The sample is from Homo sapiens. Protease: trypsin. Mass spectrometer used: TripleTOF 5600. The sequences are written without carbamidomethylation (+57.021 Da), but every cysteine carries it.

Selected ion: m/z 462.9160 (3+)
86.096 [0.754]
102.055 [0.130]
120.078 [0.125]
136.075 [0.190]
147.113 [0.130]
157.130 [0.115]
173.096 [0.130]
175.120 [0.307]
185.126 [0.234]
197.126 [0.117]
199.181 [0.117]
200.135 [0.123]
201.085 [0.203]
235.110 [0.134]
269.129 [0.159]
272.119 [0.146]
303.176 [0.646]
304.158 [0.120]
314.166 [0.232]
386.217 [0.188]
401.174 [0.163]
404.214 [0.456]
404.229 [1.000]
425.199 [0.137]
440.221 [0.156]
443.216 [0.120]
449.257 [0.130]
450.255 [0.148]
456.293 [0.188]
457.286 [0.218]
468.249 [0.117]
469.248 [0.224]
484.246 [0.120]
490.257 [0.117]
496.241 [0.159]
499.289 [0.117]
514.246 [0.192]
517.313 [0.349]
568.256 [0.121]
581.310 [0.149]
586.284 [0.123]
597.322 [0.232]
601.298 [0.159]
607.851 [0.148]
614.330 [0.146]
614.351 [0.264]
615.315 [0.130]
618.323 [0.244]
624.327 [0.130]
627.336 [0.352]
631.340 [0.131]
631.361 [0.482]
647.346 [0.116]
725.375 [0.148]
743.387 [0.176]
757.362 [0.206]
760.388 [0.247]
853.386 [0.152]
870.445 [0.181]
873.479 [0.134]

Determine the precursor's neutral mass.
By the relation M = (m/z − 1.00728) × 3, M is 1385.726 Da.

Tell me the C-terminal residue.
Arginine [R].

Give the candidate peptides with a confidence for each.
IAEAEIENLTGAR (fairly high, 90%)

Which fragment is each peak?
86.096: immonium L/I; 102.055: immonium E; 157.130: a2; 175.120: y1; 185.126: b2; 303.176: y3; 314.166: b3; 386.217: y4-18; 404.229: y4; 443.216: internal EAEI; 496.241: b5-18; 499.289: y5-18; 514.246: b5; 517.313: y5; 614.330: y6-17; 627.336: b6; 631.361: y6; 760.388: y7; 853.386: b8-17; 873.479: y8

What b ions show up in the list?
b2, b3, b5 and b6.